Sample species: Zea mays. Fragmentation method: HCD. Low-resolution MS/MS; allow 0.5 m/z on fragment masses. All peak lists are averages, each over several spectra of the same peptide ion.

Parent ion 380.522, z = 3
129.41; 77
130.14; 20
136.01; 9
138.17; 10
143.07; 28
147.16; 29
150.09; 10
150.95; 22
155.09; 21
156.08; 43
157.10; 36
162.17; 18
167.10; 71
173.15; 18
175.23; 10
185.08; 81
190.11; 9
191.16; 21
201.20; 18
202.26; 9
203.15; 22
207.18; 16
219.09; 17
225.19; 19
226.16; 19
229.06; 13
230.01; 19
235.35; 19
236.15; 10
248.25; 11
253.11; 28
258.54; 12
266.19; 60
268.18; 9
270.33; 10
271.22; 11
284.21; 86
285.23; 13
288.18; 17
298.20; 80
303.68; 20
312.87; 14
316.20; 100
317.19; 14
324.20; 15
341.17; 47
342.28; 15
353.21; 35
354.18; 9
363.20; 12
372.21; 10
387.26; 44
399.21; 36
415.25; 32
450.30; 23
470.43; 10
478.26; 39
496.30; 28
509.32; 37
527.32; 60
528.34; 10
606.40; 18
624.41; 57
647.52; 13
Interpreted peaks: 130.14 is y1-NH3, 147.16 is y1, 167.10 is b2-H2O, 185.08 is b2, 266.19 is y2-H2O, 284.21 is y2, 288.18 is a3, 298.20 is b3-H2O or b6-H2O(2+), 312.87 is y6(2+), 316.20 is b3, 363.20 is y7(2+), 399.21 is y3, 415.25 is b4, 478.26 is y9(2+), 527.32 is y5, 528.34 is y5 M+1, 624.41 is y6
Putative peptide: PSMVTPGADHK 0.99
Mods: none | Molecular formula: C48H78N14O16S | Matched intensity: 46% | Stretches of unproven order: P1-S2, G7-A8